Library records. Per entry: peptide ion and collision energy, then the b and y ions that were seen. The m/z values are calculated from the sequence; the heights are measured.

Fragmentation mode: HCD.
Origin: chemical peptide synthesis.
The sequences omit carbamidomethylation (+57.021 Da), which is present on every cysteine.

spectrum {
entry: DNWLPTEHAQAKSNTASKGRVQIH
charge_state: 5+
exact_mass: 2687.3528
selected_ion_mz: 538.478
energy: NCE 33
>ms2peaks
995.574|33 y9+
981.517|16 y18++
924.537|61 y8+
916.996|38 y17++
848.466|125 y16++
812.948|77 y15++
758.409|28 y21+++
748.918|92 y14++
720.714|539 y20+++
713.400|81 y13++
709.410|96 y6+
688.363|402 y19+++
654.680|174 y18+++
649.352|333 y12++
611.666|295 y17+++
605.836|98 y11++
565.980|119 y16+++
548.815|106 y10++
542.301|20 y15+++
499.615|28 y14+++
498.291|97 y9++
496.288|14 y4+
475.936|44 y13+++
462.772|100 y8++
433.237|58 y12+++
419.256|32 y7++
416.156|222 b3+
404.227|7 y11+++
397.219|12 y3+
355.209|10 y6++
269.161|94 y2+
230.077|511 b2+
156.077|999 y1+
}

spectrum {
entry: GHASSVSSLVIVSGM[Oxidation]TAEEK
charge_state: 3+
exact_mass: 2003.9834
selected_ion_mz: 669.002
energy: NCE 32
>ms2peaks
1080.524|184 y10+
1038.558|159 b11+
967.440|496 y9+
925.474|866 b10+
868.372|999 y8+
826.405|601 b9+
781.340|438 y7+
713.321|312 b8+
626.289|170 b7+
577.283|190 y5+
539.257|117 b6+
519.783|84 b11++
476.235|89 y4+
463.241|297 b10++
413.706|228 b9++
405.198|96 y3+
147.113|356 y1+
}

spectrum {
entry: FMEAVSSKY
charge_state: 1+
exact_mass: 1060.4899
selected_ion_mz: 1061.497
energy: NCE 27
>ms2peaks
914.429|42 y8+
880.423|313 b8+
783.388|148 y7+
752.328|130 b7+
665.296|157 b6+
654.346|278 y6+
583.309|271 y5+
578.264|460 b5+
484.240|791 y4+
479.196|999 b4+
408.159|431 b3+
397.208|176 y3+
310.176|201 y2+
279.116|298 b2+
}

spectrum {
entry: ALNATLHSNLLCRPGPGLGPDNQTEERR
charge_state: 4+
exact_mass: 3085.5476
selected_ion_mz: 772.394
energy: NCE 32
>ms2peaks
1183.585|63 y21++
1140.069|20 y20++
1078.057|44 b21++
1035.558|25 b10+
1026.506|31 y18++
968.149|149 y26+++
932.454|53 y7+
930.135|108 y25+++
906.456|303 y24+++
876.438|23 b25+++
872.773|346 y23+++
835.079|846 y22+++
818.411|18 y6+
811.898|310 y15++
808.431|33 b8+
789.393|726 y21+++
760.382|188 y20+++
734.861|49 y13++
732.891|46 b13++
722.367|224 y19+++
721.399|91 b7+
690.353|39 y5+
686.334|21 y12++
684.673|65 y18+++
657.823|29 y11++
654.840|53 b12++
646.978|42 y17+++
601.281|62 y10++
593.635|30 y16+++
589.305|32 y4+
584.340|38 b6+
572.771|39 y9++
490.243|13 y13+++
471.256|147 b5+
466.731|999 y7++
460.263|68 y3+
409.709|24 y6++
370.208|214 b4+
345.680|37 y5++
331.220|121 y2+
299.171|631 b3+
295.156|20 y4++
230.635|160 y3++
197.107|20 y4+++
185.128|409 b2+
175.119|505 y1+
166.114|411 y2++
}

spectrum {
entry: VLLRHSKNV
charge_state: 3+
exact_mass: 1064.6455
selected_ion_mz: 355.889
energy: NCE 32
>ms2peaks
853.500|148 y7+
740.416|310 y6+
706.436|89 b6+
619.404|128 b5+
584.315|153 y5+
483.796|999 y8++
482.345|166 b4+
474.791|266 b8++
447.256|113 y4+
427.254|695 y7++
417.769|168 b7++
370.712|102 y6++
232.129|733 y2+
213.160|236 b2+
118.086|327 y1+
}

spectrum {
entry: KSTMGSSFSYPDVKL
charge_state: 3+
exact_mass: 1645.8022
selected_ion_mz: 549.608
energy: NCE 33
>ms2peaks
1076.472|31 b10+
968.509|25 y8+
913.408|174 b9+
826.376|115 b8+
821.440|151 y7+
734.408|141 y6+
679.308|262 b7+
592.276|75 b6+
571.345|999 y5+
505.244|40 b5+
484.758|5 y8++
474.292|125 y4+
457.208|40 b9++
448.222|68 b4+
367.708|77 y6++
359.265|329 y3+
317.182|12 b3+
286.176|628 y5++
260.197|413 y2+
253.126|10 b5++
216.134|22 b2+
132.102|494 y1+
}

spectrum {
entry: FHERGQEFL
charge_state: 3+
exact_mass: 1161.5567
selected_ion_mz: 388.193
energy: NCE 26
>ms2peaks
884.401|295 b7+
755.358|60 b6+
570.278|8 b4+
516.238|198 b8++
442.704|999 b7++
414.177|15 b3+
378.183|277 b6++
285.135|136 b2+
279.170|25 y2+
132.102|271 y1+
}

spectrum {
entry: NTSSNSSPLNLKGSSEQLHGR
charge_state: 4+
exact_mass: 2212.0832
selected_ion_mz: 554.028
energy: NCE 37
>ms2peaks
1325.692|78 y12+
1211.649|110 y11+
1098.565|340 y10+
970.470|999 y9+
913.449|245 y8+
912.472|44 y17++
855.450|267 y16++
826.417|188 y7+
811.934|325 y15++
768.418|984 y14++
739.385|115 y6+
719.892|203 y13++
663.350|413 y12++
610.342|248 y5+
606.328|172 y11++
570.636|27 y16+++
549.786|580 y10++
541.625|123 y15+++
512.615|643 y14+++
485.739|255 y9++
482.283|383 y4+
480.264|44 y13+++
457.228|35 y8++
442.569|56 y12+++
413.712|59 y7++
404.555|27 y11+++
390.162|20 b4+
370.196|154 y6++
369.199|709 y3+
366.860|21 y10+++
305.675|26 y5++
303.130|46 b3+
241.645|54 y4++
232.140|435 y2+
216.098|796 b2+
185.103|107 y3++
175.119|163 y1+
}

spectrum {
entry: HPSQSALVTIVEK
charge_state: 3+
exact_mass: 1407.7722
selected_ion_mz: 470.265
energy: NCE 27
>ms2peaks
820.431|80 b8+
801.508|445 y7+
721.363|640 b7+
688.424|811 y6+
608.279|735 b6+
589.356|999 y5+
537.242|272 b5+
488.308|191 y4+
461.243|64 b9++
450.210|105 b4+
375.224|311 y3+
361.185|69 b7++
344.716|78 y6++
304.643|93 b6++
295.181|46 y5++
276.155|160 y2+
269.124|61 b5++
235.119|232 b2+
147.113|134 y1+
}

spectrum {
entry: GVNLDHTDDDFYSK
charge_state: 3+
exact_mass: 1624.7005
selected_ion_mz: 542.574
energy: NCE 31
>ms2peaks
1242.491|97 y10+
1127.464|102 y9+
990.405|255 y8+
889.357|103 y7+
774.330|69 y6+
735.313|999 y12++
678.291|240 y11++
659.304|110 y5+
621.749|255 y10++
564.236|288 y9++
544.277|228 y4+
499.251|61 b5+
397.208|131 y3+
271.140|130 b3+
234.145|254 y2+
199.108|169 y3++
157.097|584 b2+
147.113|190 y1+
136.074|310 imm Y
}